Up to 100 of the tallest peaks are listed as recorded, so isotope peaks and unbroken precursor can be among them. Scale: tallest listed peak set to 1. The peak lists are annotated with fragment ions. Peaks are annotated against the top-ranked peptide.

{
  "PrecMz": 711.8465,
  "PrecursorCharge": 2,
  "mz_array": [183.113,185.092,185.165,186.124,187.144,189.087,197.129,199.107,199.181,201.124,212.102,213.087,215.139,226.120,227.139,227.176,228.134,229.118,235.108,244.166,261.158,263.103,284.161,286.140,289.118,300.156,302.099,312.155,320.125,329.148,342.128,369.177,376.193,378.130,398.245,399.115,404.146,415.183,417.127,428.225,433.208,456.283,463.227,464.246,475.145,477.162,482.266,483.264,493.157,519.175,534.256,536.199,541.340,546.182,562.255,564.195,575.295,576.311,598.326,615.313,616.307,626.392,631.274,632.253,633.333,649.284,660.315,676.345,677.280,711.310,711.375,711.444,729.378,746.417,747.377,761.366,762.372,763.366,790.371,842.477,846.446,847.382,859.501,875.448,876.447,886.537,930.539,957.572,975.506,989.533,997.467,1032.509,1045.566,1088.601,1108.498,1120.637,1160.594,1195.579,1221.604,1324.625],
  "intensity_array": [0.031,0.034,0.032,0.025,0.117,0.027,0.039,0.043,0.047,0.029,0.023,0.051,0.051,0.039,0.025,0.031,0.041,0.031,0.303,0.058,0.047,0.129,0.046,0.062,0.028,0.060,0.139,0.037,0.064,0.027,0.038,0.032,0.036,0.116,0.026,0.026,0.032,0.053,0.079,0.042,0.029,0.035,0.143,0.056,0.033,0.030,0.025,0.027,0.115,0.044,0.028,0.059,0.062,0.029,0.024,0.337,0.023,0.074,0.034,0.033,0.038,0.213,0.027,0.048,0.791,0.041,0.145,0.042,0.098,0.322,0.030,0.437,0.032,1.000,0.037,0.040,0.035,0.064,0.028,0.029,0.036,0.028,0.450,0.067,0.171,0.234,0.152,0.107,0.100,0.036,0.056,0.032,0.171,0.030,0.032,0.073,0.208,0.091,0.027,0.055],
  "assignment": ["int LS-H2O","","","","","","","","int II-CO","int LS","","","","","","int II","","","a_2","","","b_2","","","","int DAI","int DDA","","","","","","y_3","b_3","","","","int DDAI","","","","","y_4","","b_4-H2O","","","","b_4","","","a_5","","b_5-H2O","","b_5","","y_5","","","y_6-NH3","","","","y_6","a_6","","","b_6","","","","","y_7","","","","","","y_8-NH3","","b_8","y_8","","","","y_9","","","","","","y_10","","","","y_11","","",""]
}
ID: DFDDAIIGLSNSR
Confidence: firm, 99%
Elemental formula: C60H95N17O23
Calculated mass: 1421.6787 Da
Error: -0.2 ppm
Share of listed intensity explained: 52%
Bonds covered: 9 of 12
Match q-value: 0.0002
Protein match: Ubiquitin ligase-binding protein BUL2 (BUL2, Q03758)
Position in protein: 338-350
Taxon: Saccharomyces cerevisiae

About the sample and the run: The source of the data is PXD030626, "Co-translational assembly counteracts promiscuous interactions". The sample was prepared from Saccharomyces cerevisiae. The sample: material: affinity pull-down eluate. The proteins had been digested by trypsin. For these measurements the instrument was Orbitrap Fusion Lumos. Where isotope peaks gave a fragment's charge, it was converted to its singly charged m/z.